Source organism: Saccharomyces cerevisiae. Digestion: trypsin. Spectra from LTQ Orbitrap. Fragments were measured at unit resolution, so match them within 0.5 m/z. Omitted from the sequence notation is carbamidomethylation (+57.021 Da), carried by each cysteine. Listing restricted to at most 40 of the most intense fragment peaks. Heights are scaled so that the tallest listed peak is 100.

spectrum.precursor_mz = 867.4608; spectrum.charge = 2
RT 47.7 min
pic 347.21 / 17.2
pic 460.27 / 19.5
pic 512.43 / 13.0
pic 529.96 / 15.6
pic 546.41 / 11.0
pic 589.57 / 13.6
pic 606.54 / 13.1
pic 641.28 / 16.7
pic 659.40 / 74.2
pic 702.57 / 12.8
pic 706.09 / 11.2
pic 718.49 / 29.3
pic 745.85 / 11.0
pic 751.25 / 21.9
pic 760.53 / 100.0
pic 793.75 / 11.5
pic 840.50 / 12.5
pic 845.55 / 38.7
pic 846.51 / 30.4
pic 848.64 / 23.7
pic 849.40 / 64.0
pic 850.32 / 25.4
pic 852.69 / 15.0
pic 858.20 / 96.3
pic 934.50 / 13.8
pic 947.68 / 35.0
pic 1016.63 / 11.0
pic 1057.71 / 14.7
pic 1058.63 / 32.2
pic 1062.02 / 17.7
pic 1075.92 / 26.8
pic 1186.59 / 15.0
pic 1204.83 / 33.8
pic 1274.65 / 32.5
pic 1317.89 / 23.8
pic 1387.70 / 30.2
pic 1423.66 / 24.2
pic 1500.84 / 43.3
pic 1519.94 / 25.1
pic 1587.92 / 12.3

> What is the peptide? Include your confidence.
TISDLEQTKEEIISK, 0.99

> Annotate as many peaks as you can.
y13(2+) 760.53
parent-H2O(2+) 858.20
b6 659.40
b13 1500.84
y8 947.68
y10 1204.83
b11 1274.65
y9-NH3 1058.63
b12 1387.70
y6 718.49
y13 1519.94
y11 1317.89
y4 460.27
y3 347.21
b6-H2O 641.28
y10-H2O 1186.59
y9-H2O 1057.71
y5 589.57
b5-H2O 512.43
b14 1587.92
b9 1016.63

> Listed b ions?
b6, b9, b11, b12, b13 and b14.

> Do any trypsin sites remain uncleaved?
After K9; 1 in total.